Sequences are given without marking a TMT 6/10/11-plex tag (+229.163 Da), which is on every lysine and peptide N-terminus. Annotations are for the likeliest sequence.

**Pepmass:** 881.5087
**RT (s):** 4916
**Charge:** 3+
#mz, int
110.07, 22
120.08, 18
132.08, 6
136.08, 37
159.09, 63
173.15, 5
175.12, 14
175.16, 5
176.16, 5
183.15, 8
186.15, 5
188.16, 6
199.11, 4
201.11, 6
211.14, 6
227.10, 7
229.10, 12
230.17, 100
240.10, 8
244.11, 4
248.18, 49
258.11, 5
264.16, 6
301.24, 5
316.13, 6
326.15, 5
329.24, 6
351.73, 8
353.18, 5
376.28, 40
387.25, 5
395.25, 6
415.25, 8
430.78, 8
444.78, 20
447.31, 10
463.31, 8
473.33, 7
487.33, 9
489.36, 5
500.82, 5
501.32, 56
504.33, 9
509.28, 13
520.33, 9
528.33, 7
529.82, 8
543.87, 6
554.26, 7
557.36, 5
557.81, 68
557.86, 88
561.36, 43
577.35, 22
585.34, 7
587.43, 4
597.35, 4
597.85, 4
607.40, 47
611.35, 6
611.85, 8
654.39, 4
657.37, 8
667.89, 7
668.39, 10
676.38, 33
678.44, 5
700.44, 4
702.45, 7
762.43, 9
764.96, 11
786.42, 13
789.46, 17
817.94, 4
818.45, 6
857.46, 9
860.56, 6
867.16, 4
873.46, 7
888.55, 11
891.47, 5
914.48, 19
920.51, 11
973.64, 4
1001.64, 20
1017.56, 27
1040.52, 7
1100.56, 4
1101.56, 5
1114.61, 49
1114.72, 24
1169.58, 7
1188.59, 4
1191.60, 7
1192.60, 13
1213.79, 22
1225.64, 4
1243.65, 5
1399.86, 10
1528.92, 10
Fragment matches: [(159.09, "immonium W"), (199.11, "int(EP-CO)"), (201.11, "int(PM-CO)"), (227.10, "int(EP)"), (229.10, "int(PM)"), (230.17, "cleaved tag"), (316.13, "int(WE)"), (326.15, "int(PPM)"), (351.73, "b2(2+)"), (376.28, "y1"), (395.25, "b3(2+)"), (444.78, "b4(2+)"), (447.31, "y2"), (501.32, "b5(2+)"), (504.33, "y3"), (509.28, "y8(2+)"), (554.26, "int(PPMID)"), (557.81, "y9(2+)"), (557.86, "b6(2+)"), (561.36, "y4"), (587.43, "b1"), (607.40, "b7(2+)"), (676.38, "y5"), (700.44, "b8(2+)"), (702.45, "b2"), (764.96, "b9(2+)"), (860.56, "a4"), (888.55, "b4"), (920.51, "y7"), (973.64, "a5"), (1001.64, "b5"), (1017.56, "y8"), (1114.61, "y9"), (1114.72, "b6"), (1213.79, "b7"), (1225.64, "y10-H2O"), (1243.65, "y10"), (1399.86, "b8"), (1528.92, "b9")]
Match: KDSVILVWEPPMIDGGAK
Confidence in the match: very high
Next best: none
Elemental formula: C113[13C]12H203N24[15N]3O32S; Monoisotopic mass: 2641.5122 Da; Precursor error: -3.0 ppm; Share of listed intensity explained: 62%; Backbone bonds with an ion: 16 of 17; Protein match: Titin (TTN, A0A5F5PKC5); Species: Equus caballus; Precursor neutral mass: 2641.504 Da; Residues the ladder does not order: M12-I13

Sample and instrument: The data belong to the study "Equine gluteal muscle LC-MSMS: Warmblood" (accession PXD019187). The sample was taken from Equus caballus. Sample details: strain: Warmblood; material: gluteus medius muscle; mixed groups: myofibrillar myopathy and control horses in one TMT10 set; extract: RIPA buffer protein extract, tryptic peptides. Proteins were subjected to digestion with trypsin. Spectra from Q Exactive HF.